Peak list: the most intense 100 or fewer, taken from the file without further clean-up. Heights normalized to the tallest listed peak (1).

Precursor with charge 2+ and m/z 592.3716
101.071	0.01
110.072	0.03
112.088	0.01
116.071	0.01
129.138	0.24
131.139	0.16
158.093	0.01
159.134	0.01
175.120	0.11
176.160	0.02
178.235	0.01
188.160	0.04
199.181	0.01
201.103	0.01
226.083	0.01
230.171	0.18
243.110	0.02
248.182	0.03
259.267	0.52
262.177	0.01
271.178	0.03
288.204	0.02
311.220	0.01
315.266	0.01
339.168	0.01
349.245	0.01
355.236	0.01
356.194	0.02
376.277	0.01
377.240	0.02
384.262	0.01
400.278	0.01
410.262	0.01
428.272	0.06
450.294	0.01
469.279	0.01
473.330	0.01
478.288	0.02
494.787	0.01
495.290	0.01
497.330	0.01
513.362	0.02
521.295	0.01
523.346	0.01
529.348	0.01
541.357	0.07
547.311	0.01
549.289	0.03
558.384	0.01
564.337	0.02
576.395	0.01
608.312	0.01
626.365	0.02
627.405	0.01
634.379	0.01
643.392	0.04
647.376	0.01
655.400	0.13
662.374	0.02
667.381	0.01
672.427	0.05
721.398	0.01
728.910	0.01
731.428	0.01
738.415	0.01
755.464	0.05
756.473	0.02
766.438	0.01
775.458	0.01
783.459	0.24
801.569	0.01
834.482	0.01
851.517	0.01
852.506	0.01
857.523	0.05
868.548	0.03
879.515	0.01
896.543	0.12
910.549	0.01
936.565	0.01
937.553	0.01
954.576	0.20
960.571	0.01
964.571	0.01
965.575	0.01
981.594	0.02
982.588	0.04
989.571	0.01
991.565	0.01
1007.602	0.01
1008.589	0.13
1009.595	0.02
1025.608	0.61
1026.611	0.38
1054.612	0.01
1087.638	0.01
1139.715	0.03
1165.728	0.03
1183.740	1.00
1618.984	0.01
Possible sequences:
  (+229.16)-PTINQLIR (secure)
Modifications: a TMT 6/10/11-plex tag on the N-terminus; Elemental formula: C50[13C]4H95N14[15N]O14; Mass error: -0.1 ppm; Matched intensity: 51%; Bonds covered: 7 of 7; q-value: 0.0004; From protein: Small ribosomal subunit protein uS12 (rpsL, P21472); Species: Bacillus subtilis
Fragment annotation: imm(Q) 101.071; imm(R-NH3) 112.088; tag reporter 129.138; tag reporter 131.139; y1-NH3 158.093; y1 175.120; cleaved tag 230.171; y2-NH3 271.178; y2 288.204; QLI internal 355.236; INQ internal 356.194; y3-NH3 384.262; a2 400.278; b2-H2O 410.262; b2 428.272; INQL internal 469.279; a3 513.362; b3-H2O 523.346; y4 529.348; b3 541.357; y5-NH3 626.365; a4 627.405; y5 643.392; b4 655.400; a5 755.464; a5 M+1 756.473; b5-NH3 766.438; b5 783.459; y7 857.523; a6 868.548; b6-NH3 879.515; b6 896.543; p 1183.740

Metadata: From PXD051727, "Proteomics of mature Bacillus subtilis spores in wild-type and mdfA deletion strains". The analysed material came from Bacillus subtilis PY79. Experimental condition: strain: PY79; material: mature spores; extract: high pH reversed-phase peptide fraction; fraction: 7. Proteolytic enzyme: trypsin. The peptides were measured on Orbitrap Fusion.